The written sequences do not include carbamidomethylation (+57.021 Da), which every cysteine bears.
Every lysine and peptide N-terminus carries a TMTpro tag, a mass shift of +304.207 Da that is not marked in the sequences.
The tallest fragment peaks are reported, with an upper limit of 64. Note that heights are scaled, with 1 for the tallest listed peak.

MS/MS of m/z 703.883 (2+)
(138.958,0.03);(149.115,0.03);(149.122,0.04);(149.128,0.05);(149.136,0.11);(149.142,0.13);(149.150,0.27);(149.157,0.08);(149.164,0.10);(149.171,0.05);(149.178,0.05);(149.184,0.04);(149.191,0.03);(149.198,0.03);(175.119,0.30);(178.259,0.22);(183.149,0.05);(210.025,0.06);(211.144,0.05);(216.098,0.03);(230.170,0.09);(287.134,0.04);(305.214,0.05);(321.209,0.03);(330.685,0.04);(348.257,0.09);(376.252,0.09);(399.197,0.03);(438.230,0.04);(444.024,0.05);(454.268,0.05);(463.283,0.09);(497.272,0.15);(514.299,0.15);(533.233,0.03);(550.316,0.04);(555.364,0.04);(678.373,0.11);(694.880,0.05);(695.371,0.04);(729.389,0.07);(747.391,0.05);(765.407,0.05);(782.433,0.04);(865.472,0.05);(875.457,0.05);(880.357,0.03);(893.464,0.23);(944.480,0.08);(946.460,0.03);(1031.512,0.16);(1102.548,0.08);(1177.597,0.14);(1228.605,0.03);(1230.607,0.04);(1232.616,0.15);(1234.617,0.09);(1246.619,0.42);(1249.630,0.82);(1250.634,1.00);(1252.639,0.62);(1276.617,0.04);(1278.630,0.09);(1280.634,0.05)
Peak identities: 175.119 -> y1 | 893.464 -> b6 | 1031.512 -> y9 | 497.272 -> y4-NH3 | 514.299 -> y4 | 678.373 -> b4 | 376.252 -> b1 | 463.283 -> b2 | 348.257 -> a1 | 944.480 -> y8 | 729.389 -> y6 | 875.457 -> b6-H2O | 694.880 -> precursor-H2O^2 | 305.214 -> intact tag | 865.472 -> a6 | 765.407 -> b5 | 747.391 -> b5-H2O | 550.316 -> b3 | 695.371 -> precursor-NH3^2 | 287.134 -> y2-NH3
Best hit: ASSQSQPLER
Confidence: almost certain
Other contenders: none in contention
Chemical formula: C52[13C]7H100N16[15N]2O21
Intensity explained: 26%
Bond coverage: 7 of 9
Protein: Oxysterol-binding protein-related protein 2 (Osbpl2, Q8BX94)
Neutral mass: 1405.751 Da
Stretches of unproven order: P7-E9

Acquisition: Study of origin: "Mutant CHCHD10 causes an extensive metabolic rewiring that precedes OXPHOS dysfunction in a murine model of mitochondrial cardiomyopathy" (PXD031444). The sample analysed here came from Mus musculus. The sample: material: heart. Proteins were digested with trypsin. Fragmentation: HCD; instrument: Orbitrap Fusion Lumos.